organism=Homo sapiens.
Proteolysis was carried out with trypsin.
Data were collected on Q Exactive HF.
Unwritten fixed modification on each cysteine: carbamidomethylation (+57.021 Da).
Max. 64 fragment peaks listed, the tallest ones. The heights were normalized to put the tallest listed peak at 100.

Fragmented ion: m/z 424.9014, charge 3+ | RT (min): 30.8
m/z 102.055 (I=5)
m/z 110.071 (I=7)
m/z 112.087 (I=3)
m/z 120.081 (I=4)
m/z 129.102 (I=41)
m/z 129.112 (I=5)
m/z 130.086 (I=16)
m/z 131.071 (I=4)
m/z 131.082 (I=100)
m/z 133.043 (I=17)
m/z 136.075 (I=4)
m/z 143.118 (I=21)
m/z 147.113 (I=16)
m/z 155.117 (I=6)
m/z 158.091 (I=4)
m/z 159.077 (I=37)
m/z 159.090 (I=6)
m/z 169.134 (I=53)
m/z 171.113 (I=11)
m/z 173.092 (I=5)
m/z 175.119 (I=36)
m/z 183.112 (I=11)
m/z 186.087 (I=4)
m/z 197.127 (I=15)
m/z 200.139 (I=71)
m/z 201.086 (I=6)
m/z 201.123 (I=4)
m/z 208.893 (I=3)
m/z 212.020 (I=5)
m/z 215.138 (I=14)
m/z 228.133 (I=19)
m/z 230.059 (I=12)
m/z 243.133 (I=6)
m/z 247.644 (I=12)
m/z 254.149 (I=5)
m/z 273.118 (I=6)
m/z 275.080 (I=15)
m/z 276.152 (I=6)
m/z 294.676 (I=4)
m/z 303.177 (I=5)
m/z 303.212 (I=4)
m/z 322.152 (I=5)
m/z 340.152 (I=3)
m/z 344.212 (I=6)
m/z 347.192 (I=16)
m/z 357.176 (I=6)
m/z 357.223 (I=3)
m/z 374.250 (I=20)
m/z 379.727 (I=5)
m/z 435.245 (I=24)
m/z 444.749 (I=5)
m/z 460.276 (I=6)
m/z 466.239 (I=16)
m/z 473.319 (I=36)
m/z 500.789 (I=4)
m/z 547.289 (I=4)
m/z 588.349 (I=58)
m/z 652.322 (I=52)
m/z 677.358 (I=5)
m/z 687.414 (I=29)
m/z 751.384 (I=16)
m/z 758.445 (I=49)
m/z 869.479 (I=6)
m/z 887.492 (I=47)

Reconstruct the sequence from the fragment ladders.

The neutral mass calculated from the precursor m/z 424.9014 and charge 3+ is 1271.682 Da.

y ions: C-terminus first, starting mass water plus a proton (19.018):
y1 175.119: +156.101 = R
y2 303.212: +128.093 = K
y3 374.250: +71.038 = A
y4 473.319: +99.069 = V
y5 588.349: +115.030 = D
y6 687.414: +99.065 = V
y7 758.445: +71.031 = A
y8 887.492: +129.047 = E
Delta (MH+ - last y): 385.20 = residues not identified by this step

b ladder, starting at 1.007 for a proton, read from the N-terminus:
b2 159.077: +158.070 = a gap that fits A + S, or G + T (order open)
b3 273.118: +114.041 = N

Joining the ladders at b 273.118 and y 887.492: 113.09 = L/I

What the steps support is [158.070 Da]NLEAVDVAKR; they leave the rest open. I and L are not distinguished.

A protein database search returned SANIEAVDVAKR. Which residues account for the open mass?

- SA: calculated 158.069, observed 158.070
Whole peptide: calculated 1271.683 Da, measured 1271.682.

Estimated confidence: almost certain, 99%
What each peak is: imm. E 102.055 | imm. R-NH3 112.087 | imm. R 129.112 | a2 131.082 | int AV-CO 143.118 | y1-NH3 158.091 | b2 159.077 | int AV 171.113 | int EA-CO 173.092 | y1 175.119 | int AN 186.087 | int AK 200.139 | int EA 201.086 | int IE-CO 215.138 | int NI 228.133 | int IE 243.133 | b3 273.118 | y5^2 294.676 | y2 303.212 | y6^2 344.212 | int NIE 357.176 | y3-NH3 357.223 | y3 374.250 | y7^2 379.727 | y8-H2O^2 435.245 | y4 473.319 | y9^2 500.789 | y5 588.349 | y6 687.414 | y7 758.445 | y8-H2O 869.479 | y8 887.492